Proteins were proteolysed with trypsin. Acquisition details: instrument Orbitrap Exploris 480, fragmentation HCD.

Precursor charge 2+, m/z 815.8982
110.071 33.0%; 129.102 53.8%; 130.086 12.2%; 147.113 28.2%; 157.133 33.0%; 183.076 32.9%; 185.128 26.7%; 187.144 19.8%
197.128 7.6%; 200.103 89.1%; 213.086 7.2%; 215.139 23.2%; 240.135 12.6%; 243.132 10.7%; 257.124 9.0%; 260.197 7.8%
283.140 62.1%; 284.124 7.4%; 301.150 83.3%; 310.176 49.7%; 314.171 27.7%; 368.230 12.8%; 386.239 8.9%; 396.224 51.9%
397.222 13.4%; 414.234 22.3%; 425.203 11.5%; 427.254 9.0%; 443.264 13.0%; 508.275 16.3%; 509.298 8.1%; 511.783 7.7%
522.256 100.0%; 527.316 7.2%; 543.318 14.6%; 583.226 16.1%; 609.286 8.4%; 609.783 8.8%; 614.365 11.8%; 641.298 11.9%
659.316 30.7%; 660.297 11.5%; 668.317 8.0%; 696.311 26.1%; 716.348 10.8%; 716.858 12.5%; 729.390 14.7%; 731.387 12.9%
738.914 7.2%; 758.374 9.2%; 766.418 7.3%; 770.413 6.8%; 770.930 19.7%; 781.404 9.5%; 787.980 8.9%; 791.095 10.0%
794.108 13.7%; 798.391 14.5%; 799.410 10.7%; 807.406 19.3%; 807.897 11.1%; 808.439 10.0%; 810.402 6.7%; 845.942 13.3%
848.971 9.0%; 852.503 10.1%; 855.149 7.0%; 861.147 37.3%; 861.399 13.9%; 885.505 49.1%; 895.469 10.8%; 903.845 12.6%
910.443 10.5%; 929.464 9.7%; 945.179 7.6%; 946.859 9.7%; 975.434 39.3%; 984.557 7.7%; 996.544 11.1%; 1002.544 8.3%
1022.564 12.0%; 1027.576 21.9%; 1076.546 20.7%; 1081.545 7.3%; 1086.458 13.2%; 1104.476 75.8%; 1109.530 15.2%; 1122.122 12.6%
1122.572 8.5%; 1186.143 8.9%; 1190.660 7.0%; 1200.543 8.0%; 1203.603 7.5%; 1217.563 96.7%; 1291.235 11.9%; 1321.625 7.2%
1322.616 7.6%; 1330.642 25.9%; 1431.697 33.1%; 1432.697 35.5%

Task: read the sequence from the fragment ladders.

Precursor (2+) at m/z 815.8982: neutral mass 1629.782 Da.

y series, read from the C-terminus, starting from water plus a proton (19.018):
y1 147.113: +128.095 = K
y2 310.176: +163.063 = Y
y3 425.203: +115.027 = D
y4 522.256: +97.053 = P
y5 659.316: +137.060 = H
y6 758.374: +99.058 = V
y7 861.399: +103.025 = C
y8 975.434: +114.035 = N
y9 1104.476: +129.042 = E
y10 1217.563: +113.087 = L/I
y11 1330.642: +113.079 = L/I
y12 1431.697: +101.055 = T
From the last y ion to the intact peptide (MH+): 199.09 = a gap that could be A + Q

Beginning at a proton (1.007), read the b ions from the N-terminus:
b2 200.103: +199.096 = a gap that could be A + Q
b3 301.150: +101.047 = T
b4 414.234: +113.084 = L/I
b5 527.316: +113.082 = L/I
b7 770.413: +243.097 = a gap that could be D + Q, or E + N, or G + W
b(n) 1109.530: +339.117 = unidentified residues
b(n) 1321.625: +212.095 = a gap that could be D + P
Last b ion to whole peptide (MH+, less water): 291.15 = a gap that could be K + Y

So far the sequence reads (199.096 Da)TLLENCVHPDYK, with masses in place of the unread parts. L stands for leucine or isoleucine, which have the same mass.

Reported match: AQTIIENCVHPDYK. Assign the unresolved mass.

- AQ: calculated 199.096, observed 199.096
The peptide's calculated mass is 1629.782 Da.

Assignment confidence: 0.99
Labelled peaks:
147.113,y1
310.176,y2
425.203,y3
522.256,y4
659.316,y5
758.374,y6
861.399,y7
975.434,y8
1104.476,y9
1217.563,y10
609.286,y10^2+
1330.642,y11
1431.697,y12
716.348,y12^2+
200.103,b2
301.150,b3
414.234,b4
527.316,b5
770.413,b7
1109.530,b10
1321.625,b12
129.102,y1-H2O
130.086,y1-NH3
641.298,y5-H2O
1086.458,y9-H2O
1200.543,y10-NH3
183.076,b2-NH3
283.140,b3-H2O
284.124,b3-NH3
396.224,b4-H2O
386.239,a4
1081.545,a10
187.144,internal TI-CO
197.128,internal TI-H2O
213.086,internal PD
215.139,internal TI
243.132,internal IE
110.071,H immonium
609.783,y10^2+ 13C
1432.697,y12 13C